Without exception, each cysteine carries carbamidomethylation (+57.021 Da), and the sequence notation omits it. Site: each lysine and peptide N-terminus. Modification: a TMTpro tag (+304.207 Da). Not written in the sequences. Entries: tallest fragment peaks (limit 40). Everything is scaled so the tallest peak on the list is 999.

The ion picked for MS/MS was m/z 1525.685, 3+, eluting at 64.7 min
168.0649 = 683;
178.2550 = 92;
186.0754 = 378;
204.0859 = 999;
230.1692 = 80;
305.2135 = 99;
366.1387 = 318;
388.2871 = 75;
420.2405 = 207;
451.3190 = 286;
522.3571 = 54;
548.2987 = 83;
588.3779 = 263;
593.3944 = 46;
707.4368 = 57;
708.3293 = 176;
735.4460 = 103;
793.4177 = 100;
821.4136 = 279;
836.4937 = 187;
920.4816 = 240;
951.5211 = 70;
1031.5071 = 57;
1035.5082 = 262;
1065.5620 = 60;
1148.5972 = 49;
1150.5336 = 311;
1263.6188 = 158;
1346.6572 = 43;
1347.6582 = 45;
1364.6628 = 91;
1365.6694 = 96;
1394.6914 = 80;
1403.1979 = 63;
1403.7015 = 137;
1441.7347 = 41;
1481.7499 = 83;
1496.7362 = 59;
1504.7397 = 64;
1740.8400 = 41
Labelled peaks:
168.0649 → HexNAc-2H2O
186.0754 → HexNAc-H2O
204.0859 → HexNAc
305.2135 → whole tag
366.1387 → HexHexNAc
420.2405 → b1
451.3190 → y1
548.2987 → b2
588.3779 → y2
708.3293 → b3
735.4460 → y3
793.4177 → a4
821.4136 → b4
836.4937 → y4
920.4816 → b5
951.5211 → y5
1035.5082 → b6
1065.5620 → y6
1150.5336 → b7
1263.6188 → b8
1346.6572 → b9-H2O
1347.6582 → b9-H2O 13C
1364.6628 → b9
1365.6694 → b9 13C
1403.1979 → Y0++
1403.7015 → Y0++ 13C
1441.7347 → y9
1504.7397 → Y1++
1740.8400 → b12
Plausible peptides:
  DQCIVDDITYNVNDTFHK plus an N-glycan near 1769 Da; its composition is open, taking the precursor as the M+1 isotope peak 90%
Measured neutral mass: 4574.033 Da

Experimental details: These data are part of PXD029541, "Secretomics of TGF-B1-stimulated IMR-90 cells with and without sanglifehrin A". The sample was taken from Homo sapiens. Sample details: strain: IMR-90; material: lung fibroblast culture supernatant (secretome); method: TMT multiplexed, Orbitrap Fusion Lumos; extract: tryptic peptides. The peptides come from proteins digested with trypsin.